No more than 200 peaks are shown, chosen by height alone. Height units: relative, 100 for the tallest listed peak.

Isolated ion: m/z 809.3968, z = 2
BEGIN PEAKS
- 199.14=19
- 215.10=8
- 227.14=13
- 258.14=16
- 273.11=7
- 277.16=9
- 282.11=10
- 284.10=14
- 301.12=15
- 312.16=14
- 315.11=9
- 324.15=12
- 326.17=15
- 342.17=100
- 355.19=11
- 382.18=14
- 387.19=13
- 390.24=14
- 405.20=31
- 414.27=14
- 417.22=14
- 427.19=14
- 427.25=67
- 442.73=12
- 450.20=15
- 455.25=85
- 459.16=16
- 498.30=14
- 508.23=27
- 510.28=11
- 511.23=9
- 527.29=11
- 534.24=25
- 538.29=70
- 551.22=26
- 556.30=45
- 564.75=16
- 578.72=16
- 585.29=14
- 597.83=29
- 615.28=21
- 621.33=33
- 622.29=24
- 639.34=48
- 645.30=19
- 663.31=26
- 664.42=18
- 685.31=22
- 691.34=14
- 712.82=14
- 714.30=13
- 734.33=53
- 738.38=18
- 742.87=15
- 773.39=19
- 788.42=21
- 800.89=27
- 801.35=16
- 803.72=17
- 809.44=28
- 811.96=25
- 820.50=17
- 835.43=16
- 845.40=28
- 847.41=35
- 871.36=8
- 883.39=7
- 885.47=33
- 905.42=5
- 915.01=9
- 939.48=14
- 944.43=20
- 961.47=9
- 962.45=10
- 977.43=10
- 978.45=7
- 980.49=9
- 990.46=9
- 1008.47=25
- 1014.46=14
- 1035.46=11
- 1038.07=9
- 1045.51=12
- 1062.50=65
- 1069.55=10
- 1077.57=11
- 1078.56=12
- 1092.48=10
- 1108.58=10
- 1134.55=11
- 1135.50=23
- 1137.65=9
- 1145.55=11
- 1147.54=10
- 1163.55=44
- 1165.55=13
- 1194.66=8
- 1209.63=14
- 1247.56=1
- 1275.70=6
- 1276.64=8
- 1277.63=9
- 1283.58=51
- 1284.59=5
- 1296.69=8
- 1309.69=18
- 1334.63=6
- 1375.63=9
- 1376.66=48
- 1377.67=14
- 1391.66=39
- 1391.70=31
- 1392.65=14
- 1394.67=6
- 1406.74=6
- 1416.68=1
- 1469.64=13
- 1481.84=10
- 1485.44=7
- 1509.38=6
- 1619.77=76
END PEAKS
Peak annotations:
  199.14 a(2)+
  227.14 b(2)+
  258.14 y(2)-H2O+
  324.15 b(3)-H2O+
  342.17 b(3)+
  387.19 y(3)-H2O+
  405.20 y(3)+
  455.25 b(4)+
  534.24 y(4)+
  538.29 b(5)-H2O+
  556.30 b(5)+
  639.34 b(6)-H2O+
  734.33 y(6)+
  800.89 precursor-NH3++
  847.41 y(7)+
  944.43 y(8)-NH3+
  1062.50 y(9)+
  1145.55 y(10)-H2O+
  1163.55 y(10)+
  1276.64 y(11)+
  1391.66 y(12)+
Possible identities: {"[+26.0157]-ISDLTTNLAEEEEK": "90%"}
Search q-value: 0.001
Order taken from the database: I1-S2, T6-N7, A9-E10, E12-K14

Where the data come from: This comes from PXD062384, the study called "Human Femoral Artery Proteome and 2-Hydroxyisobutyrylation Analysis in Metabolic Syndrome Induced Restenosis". The sample material stems from Homo sapiens. The protease here was trypsin. Note that the instrument was timsTOF Pro. Peaks come from MaxQuant's processed lists, in which most multiply charged fragments are given as 1+.